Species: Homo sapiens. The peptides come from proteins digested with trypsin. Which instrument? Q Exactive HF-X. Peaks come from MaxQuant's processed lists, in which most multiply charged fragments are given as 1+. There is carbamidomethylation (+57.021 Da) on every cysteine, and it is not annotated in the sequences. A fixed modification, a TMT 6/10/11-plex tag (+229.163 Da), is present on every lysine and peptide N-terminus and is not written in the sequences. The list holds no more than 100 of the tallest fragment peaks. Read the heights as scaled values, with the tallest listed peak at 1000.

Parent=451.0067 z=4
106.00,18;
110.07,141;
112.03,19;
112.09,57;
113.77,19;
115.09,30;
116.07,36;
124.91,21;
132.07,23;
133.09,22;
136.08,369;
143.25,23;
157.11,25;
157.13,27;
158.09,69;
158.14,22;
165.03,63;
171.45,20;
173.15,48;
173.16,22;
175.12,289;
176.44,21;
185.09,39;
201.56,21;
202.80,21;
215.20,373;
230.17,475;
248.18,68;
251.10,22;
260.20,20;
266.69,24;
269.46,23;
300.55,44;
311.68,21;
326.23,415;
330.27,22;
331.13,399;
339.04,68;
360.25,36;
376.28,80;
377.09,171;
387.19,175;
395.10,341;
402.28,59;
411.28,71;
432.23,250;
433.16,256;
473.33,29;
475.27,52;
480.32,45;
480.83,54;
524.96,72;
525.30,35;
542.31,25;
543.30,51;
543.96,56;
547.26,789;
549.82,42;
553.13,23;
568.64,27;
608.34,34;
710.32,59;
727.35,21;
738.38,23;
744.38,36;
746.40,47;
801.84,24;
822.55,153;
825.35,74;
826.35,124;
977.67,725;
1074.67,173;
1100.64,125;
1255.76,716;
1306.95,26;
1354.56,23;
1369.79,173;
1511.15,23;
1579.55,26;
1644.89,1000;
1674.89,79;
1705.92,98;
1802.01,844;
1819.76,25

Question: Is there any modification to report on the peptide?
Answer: No reportable modification.

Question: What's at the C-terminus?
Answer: Arginine, written R.

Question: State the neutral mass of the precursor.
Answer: By the relation M = (m/z − 1.00728) × 4, M is 1799.998 Da.

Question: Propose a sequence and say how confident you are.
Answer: {"SDDYDSKKR": "high, 99%"}

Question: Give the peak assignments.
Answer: {"y1 +R": 175.12, "y2^2 +K": 266.69, "y4^3 +SK": 326.23, "y7 +DYD": 1369.79, "b2 +SD": 432.23, "b3 +D": 547.26, "b4 +Y": 710.32, "b5 +D": 825.35, "y1-18": 157.11, "y1-17": 158.09, "y4-17^2": 480.32, "y5-17": 1074.67, "immonium R-17": 112.09, "immonium Y": 136.08, "cleaved tag": 230.17, "y4-17^2 isotope": 480.83}